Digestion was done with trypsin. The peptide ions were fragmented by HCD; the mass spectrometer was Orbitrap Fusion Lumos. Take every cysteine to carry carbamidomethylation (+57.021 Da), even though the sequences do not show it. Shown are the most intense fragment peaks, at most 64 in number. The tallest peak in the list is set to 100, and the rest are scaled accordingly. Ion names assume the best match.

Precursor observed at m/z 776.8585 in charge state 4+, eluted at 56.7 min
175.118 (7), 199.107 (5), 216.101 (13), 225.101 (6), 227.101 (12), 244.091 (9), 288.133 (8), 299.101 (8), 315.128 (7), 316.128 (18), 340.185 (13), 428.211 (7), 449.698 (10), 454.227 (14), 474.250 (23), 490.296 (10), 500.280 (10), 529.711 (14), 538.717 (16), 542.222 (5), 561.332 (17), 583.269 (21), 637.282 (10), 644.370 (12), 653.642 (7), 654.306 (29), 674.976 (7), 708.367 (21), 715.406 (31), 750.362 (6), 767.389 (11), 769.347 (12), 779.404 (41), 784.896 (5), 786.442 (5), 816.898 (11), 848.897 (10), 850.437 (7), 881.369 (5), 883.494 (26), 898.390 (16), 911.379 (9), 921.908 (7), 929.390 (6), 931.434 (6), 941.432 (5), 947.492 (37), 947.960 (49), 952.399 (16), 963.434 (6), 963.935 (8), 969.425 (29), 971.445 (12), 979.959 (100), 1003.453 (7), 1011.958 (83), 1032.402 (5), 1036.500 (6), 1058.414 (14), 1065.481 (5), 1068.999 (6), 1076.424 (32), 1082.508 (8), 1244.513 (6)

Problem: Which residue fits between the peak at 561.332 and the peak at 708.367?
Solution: The gap amounts to 147.035; the matching residue is methionine (M) with oxidation at residue mass 147.035.

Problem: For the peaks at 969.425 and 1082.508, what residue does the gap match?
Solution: The gap comes to 113.083. The residue that fits is leucine or isoleucine (L/I), residue mass 113.084.

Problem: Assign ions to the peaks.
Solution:
* 175.12 = y1
* 199.11 = int(EP-28)
* 227.10 = int(EP)
* 244.09 = int(NE)
* 288.13 = a2
* 315.13 = int(NEA)
* 316.13 = b2
* 340.19 = int(PEL)
* 428.21 = int(LNEA)
* 454.23 = int(PELN)
* 474.25 = y9^2
* 490.30 = y4
* 542.22 = b4
* 561.33 = y5
* 583.27 = int(PELNE)
* 644.37 = y6-64
* 654.31 = int(PELNEA)
* 674.98 = y18^3
* 708.37 = y6
* 715.41 = y7-64
* 769.35 = b6
* 779.40 = y7
* 786.44 = y8-64
* 816.90 = y15-64^2
* 848.90 = y15^2
* 850.44 = y8
* 881.37 = b7-17
* 883.49 = y9-64
* 898.39 = b7
* 931.43 = y17-64^2
* 941.43 = a8
* 947.49 = y9
* 952.40 = b8-17
* 963.43 = y17^2
* 963.94 = y17^2+i
* 969.43 = b8
* 979.96 = y18-64^2
* 1003.45 = y18-17^2
* 1011.96 = y18^2
* 1065.48 = b9-17
* 1082.51 = b9

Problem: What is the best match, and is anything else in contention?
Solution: WEPELNEAIPNDERDTTM(+15.99)PAAM(+15.99)ATTLR (prob. 99%)

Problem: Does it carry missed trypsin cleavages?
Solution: 1 left uncut: after R14.

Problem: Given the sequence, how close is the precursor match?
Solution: Error -5.7 ppm vs. calculated m/z 776.8629.

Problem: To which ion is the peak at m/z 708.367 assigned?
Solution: m/z 708.367 is identified as y6, representing the last 6 residues (MATTLR), charge 1+.